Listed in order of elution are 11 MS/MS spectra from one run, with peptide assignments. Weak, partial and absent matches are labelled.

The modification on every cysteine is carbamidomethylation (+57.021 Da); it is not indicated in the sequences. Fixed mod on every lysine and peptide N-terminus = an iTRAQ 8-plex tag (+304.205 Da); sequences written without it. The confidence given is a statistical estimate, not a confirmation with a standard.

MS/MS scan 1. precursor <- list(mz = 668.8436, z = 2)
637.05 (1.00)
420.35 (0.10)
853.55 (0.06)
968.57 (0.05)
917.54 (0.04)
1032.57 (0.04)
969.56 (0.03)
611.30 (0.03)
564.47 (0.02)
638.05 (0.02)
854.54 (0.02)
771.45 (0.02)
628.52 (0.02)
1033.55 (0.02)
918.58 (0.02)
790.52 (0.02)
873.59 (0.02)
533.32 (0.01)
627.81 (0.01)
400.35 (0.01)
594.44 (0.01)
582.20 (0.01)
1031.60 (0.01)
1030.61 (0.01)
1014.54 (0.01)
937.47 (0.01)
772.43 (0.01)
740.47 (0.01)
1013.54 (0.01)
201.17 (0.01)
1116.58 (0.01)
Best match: DLEQM(ox)PQR (moderate)
Assigned peaks:
400.35: y3
420.35: b1
790.52: b4
917.54: y7
918.58: y7 13C

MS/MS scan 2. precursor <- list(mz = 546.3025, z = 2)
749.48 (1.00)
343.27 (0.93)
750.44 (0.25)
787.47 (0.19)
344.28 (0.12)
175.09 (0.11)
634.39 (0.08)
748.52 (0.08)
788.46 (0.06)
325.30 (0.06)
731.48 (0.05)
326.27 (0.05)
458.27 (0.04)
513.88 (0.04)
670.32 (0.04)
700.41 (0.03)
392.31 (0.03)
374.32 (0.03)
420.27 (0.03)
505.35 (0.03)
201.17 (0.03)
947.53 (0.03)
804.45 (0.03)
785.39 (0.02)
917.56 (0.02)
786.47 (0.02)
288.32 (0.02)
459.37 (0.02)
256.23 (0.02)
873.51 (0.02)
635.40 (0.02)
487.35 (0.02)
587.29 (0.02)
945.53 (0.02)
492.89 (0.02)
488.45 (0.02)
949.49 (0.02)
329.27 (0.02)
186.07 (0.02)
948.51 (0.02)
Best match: SIEDPAR (strong)
Elemental formula: C39[13C]7H78N13[15N]O16
Assigned peaks:
175.09: y1
325.30: y3-H2O
343.27: y3
392.31: b1
458.27: y4
487.35: b2-H2O
505.35: b2
634.39: b3
635.40: b3 13C
700.41: y6
731.48: b4-H2O
749.48: b4
750.44: b4 13C
917.56: b6

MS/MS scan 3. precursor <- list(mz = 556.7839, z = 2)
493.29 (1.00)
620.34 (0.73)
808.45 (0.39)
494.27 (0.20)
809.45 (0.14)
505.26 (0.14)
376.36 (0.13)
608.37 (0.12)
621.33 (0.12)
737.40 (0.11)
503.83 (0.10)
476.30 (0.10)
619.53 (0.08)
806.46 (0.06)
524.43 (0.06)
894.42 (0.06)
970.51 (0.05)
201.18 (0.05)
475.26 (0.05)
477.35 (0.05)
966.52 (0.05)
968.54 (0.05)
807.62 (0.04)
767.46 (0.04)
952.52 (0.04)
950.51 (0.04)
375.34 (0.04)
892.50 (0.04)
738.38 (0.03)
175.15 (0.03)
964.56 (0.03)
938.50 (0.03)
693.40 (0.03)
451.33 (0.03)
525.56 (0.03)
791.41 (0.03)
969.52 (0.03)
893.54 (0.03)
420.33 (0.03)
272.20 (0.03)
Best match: AEDFGNR (strong)
Elemental formula: C40[13C]7H73N14[15N]O16
Assigned peaks:
175.15: y1
272.20: y2-NH3
376.36: b1
475.26: y4-H2O
476.30: y4-NH3
493.29: y4
494.27: y4 13C
505.26: b2
608.37: y5
620.34: b3
621.33: b3 13C
737.40: y6
738.38: y6 13C
767.46: b4
806.46: b5-H2O
807.62: b5-H2O 13C
938.50: b6

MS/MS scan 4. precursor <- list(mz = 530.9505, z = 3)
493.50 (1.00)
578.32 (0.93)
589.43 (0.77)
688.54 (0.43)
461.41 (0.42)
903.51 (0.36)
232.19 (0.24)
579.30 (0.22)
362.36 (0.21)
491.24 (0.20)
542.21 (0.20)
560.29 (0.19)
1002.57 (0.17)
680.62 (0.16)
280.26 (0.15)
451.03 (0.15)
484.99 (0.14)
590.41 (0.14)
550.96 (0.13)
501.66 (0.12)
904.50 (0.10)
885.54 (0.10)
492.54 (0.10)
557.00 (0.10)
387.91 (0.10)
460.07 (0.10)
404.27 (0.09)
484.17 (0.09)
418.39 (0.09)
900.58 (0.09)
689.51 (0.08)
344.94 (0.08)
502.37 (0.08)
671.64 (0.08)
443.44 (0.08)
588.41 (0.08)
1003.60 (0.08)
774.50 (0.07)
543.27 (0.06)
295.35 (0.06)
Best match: unassigned

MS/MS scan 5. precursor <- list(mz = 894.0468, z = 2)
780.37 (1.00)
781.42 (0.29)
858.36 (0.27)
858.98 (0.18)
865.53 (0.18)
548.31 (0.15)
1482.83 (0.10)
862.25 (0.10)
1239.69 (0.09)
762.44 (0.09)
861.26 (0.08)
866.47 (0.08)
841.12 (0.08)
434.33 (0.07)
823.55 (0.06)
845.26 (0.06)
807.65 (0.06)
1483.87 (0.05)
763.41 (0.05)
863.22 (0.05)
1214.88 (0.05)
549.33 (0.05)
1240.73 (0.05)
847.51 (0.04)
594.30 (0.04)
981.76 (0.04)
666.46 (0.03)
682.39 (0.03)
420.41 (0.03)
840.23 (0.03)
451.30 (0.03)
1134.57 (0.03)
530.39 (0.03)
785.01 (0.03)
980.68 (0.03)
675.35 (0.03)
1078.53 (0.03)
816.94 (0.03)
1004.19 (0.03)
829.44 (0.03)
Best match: unknown

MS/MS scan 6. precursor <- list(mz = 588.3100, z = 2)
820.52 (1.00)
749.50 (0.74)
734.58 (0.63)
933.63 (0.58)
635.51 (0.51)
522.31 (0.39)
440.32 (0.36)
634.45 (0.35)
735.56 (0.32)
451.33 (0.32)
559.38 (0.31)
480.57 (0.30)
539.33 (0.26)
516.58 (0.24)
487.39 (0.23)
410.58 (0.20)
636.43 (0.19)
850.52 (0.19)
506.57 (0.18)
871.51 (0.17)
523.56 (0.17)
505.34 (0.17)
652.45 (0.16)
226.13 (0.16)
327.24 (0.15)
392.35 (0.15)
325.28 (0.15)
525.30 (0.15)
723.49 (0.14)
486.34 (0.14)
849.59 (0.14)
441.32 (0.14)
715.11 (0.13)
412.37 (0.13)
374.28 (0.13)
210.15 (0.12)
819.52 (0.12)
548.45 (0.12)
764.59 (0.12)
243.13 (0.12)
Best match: none found

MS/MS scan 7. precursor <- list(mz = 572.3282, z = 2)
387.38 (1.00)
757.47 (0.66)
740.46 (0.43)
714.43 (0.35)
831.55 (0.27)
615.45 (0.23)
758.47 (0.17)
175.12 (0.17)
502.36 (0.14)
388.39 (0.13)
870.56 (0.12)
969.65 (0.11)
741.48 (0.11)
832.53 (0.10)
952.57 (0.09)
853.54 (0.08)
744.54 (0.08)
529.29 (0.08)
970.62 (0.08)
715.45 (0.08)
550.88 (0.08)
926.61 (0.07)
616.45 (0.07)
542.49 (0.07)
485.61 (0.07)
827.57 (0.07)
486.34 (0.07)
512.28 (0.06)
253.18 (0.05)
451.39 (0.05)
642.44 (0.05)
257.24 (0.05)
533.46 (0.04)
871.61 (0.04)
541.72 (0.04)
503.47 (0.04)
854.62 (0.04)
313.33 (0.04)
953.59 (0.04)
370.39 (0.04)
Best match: none found

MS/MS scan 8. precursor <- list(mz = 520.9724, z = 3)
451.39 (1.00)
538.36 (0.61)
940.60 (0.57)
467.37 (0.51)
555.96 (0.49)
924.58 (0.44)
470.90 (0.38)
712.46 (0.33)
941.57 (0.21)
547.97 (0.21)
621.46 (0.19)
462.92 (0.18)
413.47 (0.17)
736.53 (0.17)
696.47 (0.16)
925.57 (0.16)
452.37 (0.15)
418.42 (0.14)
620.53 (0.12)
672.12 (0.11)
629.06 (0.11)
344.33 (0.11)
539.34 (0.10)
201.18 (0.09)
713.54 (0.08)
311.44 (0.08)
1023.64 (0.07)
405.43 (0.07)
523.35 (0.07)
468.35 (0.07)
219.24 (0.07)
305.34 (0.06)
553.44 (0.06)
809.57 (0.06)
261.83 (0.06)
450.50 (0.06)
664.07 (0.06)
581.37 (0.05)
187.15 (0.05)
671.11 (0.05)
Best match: unassigned

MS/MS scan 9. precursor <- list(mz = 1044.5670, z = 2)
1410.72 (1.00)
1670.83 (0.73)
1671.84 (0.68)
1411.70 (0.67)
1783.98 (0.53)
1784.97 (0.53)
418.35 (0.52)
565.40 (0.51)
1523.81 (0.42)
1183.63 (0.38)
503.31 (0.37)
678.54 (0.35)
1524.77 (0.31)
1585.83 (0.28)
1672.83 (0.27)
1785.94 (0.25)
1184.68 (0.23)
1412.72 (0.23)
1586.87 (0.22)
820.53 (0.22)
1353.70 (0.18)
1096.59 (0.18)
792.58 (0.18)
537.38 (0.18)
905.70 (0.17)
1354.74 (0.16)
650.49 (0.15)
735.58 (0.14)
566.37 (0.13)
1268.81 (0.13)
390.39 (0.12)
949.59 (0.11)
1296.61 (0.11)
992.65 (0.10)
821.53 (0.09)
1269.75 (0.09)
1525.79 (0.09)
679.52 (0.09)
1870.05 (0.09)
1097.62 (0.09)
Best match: MENLISSSQETIK (weak)
Assigned peaks:
537.38: a2
565.40: b2
566.37: b2 13C
792.58: b4
905.70: b5
992.65: b6
1096.59: y7
1097.62: y7 13C
1183.63: y8
1184.68: y8 13C
1296.61: y9
1523.81: y11

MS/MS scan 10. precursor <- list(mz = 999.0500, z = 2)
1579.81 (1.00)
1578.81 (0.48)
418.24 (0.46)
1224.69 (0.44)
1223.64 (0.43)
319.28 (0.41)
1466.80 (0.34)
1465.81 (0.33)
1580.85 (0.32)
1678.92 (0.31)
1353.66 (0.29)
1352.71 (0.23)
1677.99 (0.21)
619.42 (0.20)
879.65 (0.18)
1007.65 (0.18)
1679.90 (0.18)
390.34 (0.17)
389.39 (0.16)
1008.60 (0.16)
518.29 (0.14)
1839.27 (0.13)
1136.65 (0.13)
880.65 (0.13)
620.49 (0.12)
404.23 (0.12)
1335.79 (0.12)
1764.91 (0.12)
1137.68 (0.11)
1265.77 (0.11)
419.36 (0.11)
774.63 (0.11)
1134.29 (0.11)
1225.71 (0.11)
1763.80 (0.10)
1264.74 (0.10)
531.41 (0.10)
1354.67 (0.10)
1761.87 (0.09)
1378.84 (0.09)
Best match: LLNESAREELYSLR (moderate)
Assigned peaks:
390.34: a1
418.24: b1
419.36: b1 13C
531.41: b2
774.63: b4
1136.65: y9
1137.68: y9 13C
1223.64: y10
1352.71: y11
1466.80: y12
1579.81: y13
1580.85: y13 13C

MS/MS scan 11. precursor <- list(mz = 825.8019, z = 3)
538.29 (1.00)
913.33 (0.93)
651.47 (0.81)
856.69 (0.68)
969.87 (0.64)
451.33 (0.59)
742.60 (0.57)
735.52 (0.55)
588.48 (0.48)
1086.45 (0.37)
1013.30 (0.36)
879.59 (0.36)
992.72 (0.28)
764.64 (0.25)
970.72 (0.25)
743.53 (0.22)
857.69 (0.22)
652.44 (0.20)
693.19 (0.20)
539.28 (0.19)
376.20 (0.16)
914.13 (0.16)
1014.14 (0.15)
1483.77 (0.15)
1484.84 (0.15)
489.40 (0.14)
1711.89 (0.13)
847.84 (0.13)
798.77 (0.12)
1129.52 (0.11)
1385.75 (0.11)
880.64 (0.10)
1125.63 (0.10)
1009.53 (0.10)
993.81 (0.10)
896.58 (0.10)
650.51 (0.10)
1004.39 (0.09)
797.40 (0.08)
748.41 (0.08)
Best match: not identified

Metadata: Sample source (organism): Rattus rattus. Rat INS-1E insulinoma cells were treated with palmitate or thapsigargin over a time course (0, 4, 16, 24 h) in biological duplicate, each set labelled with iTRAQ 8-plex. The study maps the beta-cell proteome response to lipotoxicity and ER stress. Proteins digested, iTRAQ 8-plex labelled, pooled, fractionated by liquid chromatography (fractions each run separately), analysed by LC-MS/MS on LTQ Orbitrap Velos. Conditions of this sample: material: INS-1E insulinoma cells; strain: INS-1E. Protein digestion was performed with trypsin. Run on LTQ Orbitrap Velos, fragmented with CID. Fragment m/z values are accurate only to about 0.5.